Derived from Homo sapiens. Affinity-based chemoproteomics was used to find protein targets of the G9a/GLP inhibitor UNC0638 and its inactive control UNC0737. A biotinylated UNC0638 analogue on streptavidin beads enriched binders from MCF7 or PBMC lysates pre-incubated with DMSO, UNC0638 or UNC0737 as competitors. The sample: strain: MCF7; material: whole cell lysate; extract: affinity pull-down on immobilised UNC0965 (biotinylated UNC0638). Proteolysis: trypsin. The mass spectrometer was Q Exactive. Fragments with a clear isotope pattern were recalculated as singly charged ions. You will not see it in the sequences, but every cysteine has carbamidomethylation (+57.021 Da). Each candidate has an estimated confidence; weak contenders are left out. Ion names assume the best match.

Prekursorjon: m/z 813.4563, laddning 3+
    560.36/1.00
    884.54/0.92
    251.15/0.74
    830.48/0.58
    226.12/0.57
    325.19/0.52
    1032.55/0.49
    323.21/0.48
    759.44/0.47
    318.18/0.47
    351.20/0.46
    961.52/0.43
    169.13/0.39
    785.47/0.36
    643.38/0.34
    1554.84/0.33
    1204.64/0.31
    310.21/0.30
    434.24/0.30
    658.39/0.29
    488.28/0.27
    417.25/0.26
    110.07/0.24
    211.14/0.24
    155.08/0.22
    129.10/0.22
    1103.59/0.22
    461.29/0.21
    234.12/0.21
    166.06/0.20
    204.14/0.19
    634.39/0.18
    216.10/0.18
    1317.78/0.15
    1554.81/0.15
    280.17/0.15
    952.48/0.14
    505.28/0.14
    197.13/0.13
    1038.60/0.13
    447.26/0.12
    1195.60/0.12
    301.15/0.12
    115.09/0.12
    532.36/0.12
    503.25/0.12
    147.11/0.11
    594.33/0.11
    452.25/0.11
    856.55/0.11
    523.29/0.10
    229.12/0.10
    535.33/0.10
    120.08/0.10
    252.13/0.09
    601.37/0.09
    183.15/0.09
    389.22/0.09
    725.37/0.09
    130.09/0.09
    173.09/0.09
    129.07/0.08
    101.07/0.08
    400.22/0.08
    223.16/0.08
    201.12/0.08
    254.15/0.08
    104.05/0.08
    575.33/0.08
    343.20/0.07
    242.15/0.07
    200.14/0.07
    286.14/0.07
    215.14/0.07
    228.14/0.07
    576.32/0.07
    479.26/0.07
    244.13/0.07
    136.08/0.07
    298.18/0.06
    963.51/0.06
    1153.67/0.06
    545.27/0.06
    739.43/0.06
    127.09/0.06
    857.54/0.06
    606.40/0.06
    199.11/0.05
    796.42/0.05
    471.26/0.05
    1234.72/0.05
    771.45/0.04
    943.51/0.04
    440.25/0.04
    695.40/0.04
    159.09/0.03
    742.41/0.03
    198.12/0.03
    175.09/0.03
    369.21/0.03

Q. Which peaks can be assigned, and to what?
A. y1 147.11, y2 204.14, y3 318.18, y4 417.25, y5 488.28, y6 601.37, y7 658.39, y8 759.44, y9 830.48, y10 961.52, y11 1032.55, y12 1103.59, y13 1204.64, y17 1554.84, b2 251.15, b4 461.29, b5 560.36, b7 785.47, b8 884.54, b10 1038.60, b12 1234.72, b15++ 739.43, y1-H2O 129.10, y1-NH3 130.09, y3-NH3 301.15, y4-NH3 400.22, y5-NH3 471.26, y8-NH3 742.41, y10-H2O 943.51, b13-H2O 1317.78, b14-NH3++ 695.40, a2 223.16, a5 532.36, int PG-CO 127.09, int PG 155.08, int VP-CO 169.13, int TA 173.09, int PL-CO 183.15, int VP 197.13, int PQ-CO 198.12, int QV-CO 200.14, int VT 201.12, int PL 211.14, int PQ 226.12, int QV 228.14, int GLA 242.15, int TAA 244.13, int PGP 252.13, int VPG 254.15, int PVT-H2O 280.17, int PVT 298.18, int PLV 310.21, int VPQ 325.19, int VTAA 343.20, int VPGP 351.20, int PVTA 369.21, int PVTAA 440.25, int PGPVT 452.25, int PQVPG 479.26, int PGPVTA 523.29, int PLVPQ 535.33, int PQVPGP 576.32, int PLVPQV 634.39, imm. Q 101.07, imm. M 104.05, imm. H 110.07

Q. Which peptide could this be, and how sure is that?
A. IHPLVPQVPGPVTAAMATGLAVNGK, probability 99%